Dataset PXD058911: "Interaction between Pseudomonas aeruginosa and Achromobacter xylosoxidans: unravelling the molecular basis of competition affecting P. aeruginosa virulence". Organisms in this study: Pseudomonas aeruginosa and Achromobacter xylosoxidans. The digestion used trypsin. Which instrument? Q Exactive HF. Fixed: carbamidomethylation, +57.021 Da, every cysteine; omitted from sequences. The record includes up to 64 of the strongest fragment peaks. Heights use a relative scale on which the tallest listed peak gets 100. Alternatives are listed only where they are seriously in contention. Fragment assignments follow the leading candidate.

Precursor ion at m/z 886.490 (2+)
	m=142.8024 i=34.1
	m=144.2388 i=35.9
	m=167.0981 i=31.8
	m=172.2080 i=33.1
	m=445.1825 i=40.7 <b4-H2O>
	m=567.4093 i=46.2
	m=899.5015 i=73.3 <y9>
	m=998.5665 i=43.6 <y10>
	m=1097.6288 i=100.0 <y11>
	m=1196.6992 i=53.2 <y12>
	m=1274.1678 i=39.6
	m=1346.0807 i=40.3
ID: NFSNLVVVSPDIGGVVR
Probability correct: 90%
Also possible: nothing close
Modified residues: none
Chemical formula: C79H130N22O24
Matched intensity: 54%
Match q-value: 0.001
Species: Alcaligenes xylosoxydans
Residues whose order the peaks leave open: N1-L5, S9-R17